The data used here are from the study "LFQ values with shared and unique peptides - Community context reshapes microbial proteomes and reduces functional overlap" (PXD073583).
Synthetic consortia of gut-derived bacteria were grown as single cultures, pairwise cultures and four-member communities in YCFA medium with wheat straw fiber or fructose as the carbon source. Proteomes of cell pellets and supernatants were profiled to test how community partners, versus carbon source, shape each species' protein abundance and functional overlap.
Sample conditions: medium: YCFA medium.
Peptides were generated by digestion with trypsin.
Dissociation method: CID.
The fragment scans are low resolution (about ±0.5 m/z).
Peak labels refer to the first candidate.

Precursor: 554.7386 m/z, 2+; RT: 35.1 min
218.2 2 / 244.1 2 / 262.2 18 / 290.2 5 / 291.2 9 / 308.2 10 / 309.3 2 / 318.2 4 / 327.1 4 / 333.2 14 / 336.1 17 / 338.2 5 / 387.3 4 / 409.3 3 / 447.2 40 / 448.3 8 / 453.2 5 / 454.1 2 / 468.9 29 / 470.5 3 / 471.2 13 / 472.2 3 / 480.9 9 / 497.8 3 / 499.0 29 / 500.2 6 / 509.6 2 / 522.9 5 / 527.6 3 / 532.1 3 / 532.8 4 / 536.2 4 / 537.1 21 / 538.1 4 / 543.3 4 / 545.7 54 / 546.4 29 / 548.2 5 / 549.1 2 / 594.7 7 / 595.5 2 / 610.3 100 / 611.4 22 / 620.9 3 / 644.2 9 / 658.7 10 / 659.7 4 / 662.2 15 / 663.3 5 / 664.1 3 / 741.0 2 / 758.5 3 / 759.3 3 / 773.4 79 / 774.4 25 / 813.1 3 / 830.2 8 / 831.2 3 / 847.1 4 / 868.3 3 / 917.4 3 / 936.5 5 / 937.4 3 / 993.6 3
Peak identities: 262.2 (y2), 333.2 (y3), 447.2 (y4), 610.3 (y5), 773.4 (y6), 936.5 (y7), 468.9 (y7++), 993.6 (y8), 336.1 (b3), 499.0 (b4), 662.2 (b5), 244.1 (y2-H2O), 318.2 (b3-H2O), 644.2 (b5-H2O), 759.3 (b6-NH3), 830.2 (b7-NH3), 308.2 (a3), 471.2 (a4), 545.7 (p-H2O++), 448.3 (y4 isotope), 500.2 (b4 isotope), 611.4 (y5 isotope), 663.3 (b5 isotope), 774.4 (y6 isotope), 831.2 (b7-NH3 isotope), 937.4 (y7 isotope)
Candidate peptides: {"N[Deamidated]GYYYNASR": "98%"}
PTMs: deamidation on N1; Explained intensity: 73%; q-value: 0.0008; Taxon: Butyrivibrio fibrisolvens; Stretches of unproven order: S8-R9